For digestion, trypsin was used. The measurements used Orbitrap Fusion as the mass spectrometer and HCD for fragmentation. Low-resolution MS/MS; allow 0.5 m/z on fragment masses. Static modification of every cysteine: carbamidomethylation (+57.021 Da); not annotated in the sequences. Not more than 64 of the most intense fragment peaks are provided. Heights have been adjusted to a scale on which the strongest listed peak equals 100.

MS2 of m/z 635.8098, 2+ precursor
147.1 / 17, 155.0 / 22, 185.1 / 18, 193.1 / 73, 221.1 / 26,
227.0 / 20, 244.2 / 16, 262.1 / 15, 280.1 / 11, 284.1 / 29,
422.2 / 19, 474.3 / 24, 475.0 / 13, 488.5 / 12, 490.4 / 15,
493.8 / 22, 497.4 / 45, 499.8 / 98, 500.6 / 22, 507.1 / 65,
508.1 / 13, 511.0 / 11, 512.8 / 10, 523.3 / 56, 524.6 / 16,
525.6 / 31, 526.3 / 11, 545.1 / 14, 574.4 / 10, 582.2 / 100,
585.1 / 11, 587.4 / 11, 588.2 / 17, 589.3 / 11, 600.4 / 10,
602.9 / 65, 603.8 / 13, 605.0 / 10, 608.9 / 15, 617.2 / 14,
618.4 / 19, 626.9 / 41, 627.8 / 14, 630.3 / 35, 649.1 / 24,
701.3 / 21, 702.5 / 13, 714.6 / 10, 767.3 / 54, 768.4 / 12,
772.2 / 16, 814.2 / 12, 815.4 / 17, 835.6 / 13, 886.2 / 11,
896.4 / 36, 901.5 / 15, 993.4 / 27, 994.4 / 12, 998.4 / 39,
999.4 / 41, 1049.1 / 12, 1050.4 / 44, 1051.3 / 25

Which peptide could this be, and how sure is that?
GYGPEMITGFAK, 99%

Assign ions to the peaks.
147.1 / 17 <y1>, 155.0 / 22 <unknown>, 185.1 / 18 <unknown>, 193.1 / 73 <a2>, 221.1 / 26 <b2>,
227.0 / 20 <unknown>, 244.2 / 16 <unknown>, 262.1 / 15 <unknown>, 280.1 / 11 <unknown>, 284.1 / 29 <unknown>,
422.2 / 19 <y4>, 474.3 / 24 <unknown>, 475.0 / 13 <unknown>, 488.5 / 12 <unknown>, 490.4 / 15 <unknown>,
493.8 / 22 <unknown>, 497.4 / 45 <y9²⁺>, 499.8 / 98 <unknown>, 500.6 / 22 <unknown>, 507.1 / 65 <unknown>,
508.1 / 13 <unknown>, 511.0 / 11 <unknown>, 512.8 / 10 <unknown>, 523.3 / 56 <y5>, 524.6 / 16 <unknown>,
525.6 / 31 <y10²⁺>, 526.3 / 11 <unknown>, 545.1 / 14 <unknown>, 574.4 / 10 <unknown>, 582.2 / 100 <unknown>,
585.1 / 11 <unknown>, 587.4 / 11 <unknown>, 588.2 / 17 <unknown>, 589.3 / 11 <unknown>, 600.4 / 10 <unknown>,
602.9 / 65 <unknown>, 603.8 / 13 <unknown>, 605.0 / 10 <unknown>, 608.9 / 15 <unknown>, 617.2 / 14 <b6-H2O>,
618.4 / 19 <unknown>, 626.9 / 41 <prec-H2O²⁺>, 627.8 / 14 <unknown>, 630.3 / 35 <unknown>, 649.1 / 24 <unknown>,
701.3 / 21 <unknown>, 702.5 / 13 <unknown>, 714.6 / 10 <unknown>, 767.3 / 54 <y7>, 768.4 / 12 <y7+i>,
772.2 / 16 <unknown>, 814.2 / 12 <unknown>, 815.4 / 17 <unknown>, 835.6 / 13 <unknown>, 886.2 / 11 <unknown>,
896.4 / 36 <y8>, 901.5 / 15 <unknown>, 993.4 / 27 <y9>, 994.4 / 12 <y9+i>, 998.4 / 39 <unknown>,
999.4 / 41 <unknown>, 1049.1 / 12 <unknown>, 1050.4 / 44 <y10>, 1051.3 / 25 <y10+i>